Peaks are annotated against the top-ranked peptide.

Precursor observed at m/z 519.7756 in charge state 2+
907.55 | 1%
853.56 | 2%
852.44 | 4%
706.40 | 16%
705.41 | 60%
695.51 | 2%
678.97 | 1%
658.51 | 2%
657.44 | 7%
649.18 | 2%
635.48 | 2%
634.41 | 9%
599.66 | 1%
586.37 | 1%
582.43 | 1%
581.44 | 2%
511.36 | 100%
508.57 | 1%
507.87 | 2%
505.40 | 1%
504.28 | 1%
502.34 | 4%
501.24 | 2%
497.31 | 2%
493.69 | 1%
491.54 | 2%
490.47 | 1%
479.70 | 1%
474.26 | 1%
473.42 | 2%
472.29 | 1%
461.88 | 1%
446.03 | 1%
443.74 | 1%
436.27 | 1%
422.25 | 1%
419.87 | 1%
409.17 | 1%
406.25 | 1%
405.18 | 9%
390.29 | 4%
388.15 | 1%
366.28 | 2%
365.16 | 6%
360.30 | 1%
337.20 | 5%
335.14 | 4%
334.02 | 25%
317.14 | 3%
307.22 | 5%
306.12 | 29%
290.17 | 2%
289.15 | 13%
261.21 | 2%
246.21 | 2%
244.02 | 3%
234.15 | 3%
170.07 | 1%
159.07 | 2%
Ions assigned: {"y_7": 705.41, "a_2": 306.12, "b_2": 334.02, "b_3": 405.18, "y_6": 634.41, "y_4": 390.29, "y_8": 852.44, "b_5": 649.18, "y_6 iso1": 635.48, "y_8 iso1": 853.56, "b_3 iso1": 406.25}
Top hit: WFALMGSVK (confidence 0.99)
Modifications: none | Calculated monoisotopic mass: 1037.5368 Da | Mass error: -0.2 ppm | Bond coverage: 4 of 8 | Stretches of unproven order: L4-M5, G6-K9

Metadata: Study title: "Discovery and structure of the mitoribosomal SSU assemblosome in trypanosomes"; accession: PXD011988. Organism(s): Trypanosoma brucei brucei TREU927. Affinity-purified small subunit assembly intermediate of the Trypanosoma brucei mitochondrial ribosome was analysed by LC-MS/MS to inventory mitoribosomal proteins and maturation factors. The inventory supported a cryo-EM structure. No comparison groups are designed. Sample conditions: strain: TREU927; material: affinity-purified mitoribosomal small subunit assembly intermediate. The protein sample was treated with trypsin for digestion. The experiment used LTQ Orbitrap Elite as its mass spectrometer. Expect fragment mass errors of up to 0.5 m/z.